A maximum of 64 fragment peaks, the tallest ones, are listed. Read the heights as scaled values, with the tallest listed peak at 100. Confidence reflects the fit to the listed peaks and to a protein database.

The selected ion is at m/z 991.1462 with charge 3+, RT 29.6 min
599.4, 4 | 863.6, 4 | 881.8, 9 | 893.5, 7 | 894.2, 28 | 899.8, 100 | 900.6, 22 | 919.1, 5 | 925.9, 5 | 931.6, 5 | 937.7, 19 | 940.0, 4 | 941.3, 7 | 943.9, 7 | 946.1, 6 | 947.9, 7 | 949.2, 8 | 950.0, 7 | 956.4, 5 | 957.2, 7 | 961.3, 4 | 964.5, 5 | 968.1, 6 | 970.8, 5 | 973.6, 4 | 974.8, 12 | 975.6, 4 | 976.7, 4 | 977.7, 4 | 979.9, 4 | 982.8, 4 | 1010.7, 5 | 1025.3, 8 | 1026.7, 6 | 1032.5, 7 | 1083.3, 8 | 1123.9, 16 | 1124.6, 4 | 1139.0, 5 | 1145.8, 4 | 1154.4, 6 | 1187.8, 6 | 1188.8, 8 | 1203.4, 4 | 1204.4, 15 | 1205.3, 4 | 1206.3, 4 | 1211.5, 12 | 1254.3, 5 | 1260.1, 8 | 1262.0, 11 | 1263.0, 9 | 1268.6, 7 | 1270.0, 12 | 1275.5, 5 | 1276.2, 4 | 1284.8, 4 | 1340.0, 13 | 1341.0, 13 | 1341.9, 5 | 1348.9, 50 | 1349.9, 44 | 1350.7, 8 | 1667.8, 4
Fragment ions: no ion series assigned
Proposed peptides: unidentified

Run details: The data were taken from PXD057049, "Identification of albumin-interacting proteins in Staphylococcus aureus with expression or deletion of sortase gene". Sample: Staphylococcus aureus. The sample: genotype: wild type; treatment: albumin bait; extract: albumin pull-down. The peptides come from proteins digested with trypsin. The instrument was LTQ Orbitrap Elite, and the fragmentation method was CID. The fragment scans are low resolution (about ±0.5 m/z).